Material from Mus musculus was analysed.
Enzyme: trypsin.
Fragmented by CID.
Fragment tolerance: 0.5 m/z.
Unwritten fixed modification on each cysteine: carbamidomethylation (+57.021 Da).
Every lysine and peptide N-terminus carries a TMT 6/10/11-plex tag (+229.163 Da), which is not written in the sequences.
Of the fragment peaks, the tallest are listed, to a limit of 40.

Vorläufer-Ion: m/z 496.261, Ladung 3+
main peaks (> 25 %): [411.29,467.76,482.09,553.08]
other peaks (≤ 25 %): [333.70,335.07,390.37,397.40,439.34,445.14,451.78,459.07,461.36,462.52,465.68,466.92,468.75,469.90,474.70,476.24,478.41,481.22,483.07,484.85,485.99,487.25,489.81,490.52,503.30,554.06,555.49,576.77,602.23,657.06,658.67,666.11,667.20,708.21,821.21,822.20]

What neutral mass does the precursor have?
1485.761 Da, obtained as 3 × (m/z − 1.00728).

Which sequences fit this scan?
NYSNLLAFCR (confidence 99%)

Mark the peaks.
y2: 335.07
y3: 482.09
y4: 553.08
y5: 666.11
y5(2+): 333.70
b4: 708.21
b5: 821.21
b5(2+): 411.29
b6(2+): 467.76
b7(2+): 503.30
b8(2+): 576.77
y3+i: 483.07
y4+i: 554.06
y5+i: 667.20
b5+i: 822.20

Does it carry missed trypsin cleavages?
None were missed.